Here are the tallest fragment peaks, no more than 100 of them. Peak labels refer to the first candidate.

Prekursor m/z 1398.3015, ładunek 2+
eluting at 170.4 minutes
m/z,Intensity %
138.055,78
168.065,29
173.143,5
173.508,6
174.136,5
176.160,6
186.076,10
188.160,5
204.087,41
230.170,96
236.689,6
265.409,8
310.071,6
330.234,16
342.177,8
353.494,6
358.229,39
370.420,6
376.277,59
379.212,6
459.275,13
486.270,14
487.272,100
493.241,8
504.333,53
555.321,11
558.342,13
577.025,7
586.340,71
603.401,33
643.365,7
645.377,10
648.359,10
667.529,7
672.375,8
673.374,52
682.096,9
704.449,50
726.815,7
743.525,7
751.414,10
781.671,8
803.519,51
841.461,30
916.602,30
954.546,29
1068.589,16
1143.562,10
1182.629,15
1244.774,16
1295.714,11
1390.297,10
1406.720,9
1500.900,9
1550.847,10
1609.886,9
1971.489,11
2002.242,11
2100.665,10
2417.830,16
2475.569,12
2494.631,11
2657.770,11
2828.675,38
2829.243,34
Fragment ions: 376.277 y1; 504.333 y2; 603.401 y3; 704.449 y4; 803.519 y5; 916.602 y6; 1244.774 y9; 1500.900 y11; 358.229 b1; 487.272 b2; 586.340 b3; 673.374 b4; 841.461 b6; 954.546 b7; 1068.589 b8; 1182.629 b9; 1295.714 b10; 330.234 a1; 459.275 a2; 558.342 a3; 645.377 a4; 342.177 internal-LNN; 230.170 cleaved tag
Match: (tmt)-QEVSPALNNLQQTLNIVTVQK(tmt)
Probability correct: 0.99
PTMs: a TMT 6/10/11-plex tag on the N-terminus and a TMT 6/10/11-plex tag on K21
Molecular formula: C117[13C]8H213N31[15N]2O38
Monoisotopic mass: 2794.5958 Da
Precursor error: -2.6 ppm
Explained intensity: 60%
Bond coverage: 16 of 20
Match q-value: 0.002
Protein's organism: Homo sapiens
Measured neutral mass: 2794.588 Da
Residues the ladder does not order: P5-A6, T13-N15

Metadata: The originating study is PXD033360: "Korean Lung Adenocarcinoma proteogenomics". Species of origin: Homo sapiens. Sample conditions: material: lung tissue; clinical group: never-smoker lung adenocarcinoma without EGFR or ALK alteration; extract: tryptic peptides, high-pH reversed-phase fraction, global proteome; fraction: 15. Proteolytic enzyme: trypsin. Mass spectrometer: Q Exactive. Fragmentation method: HCD.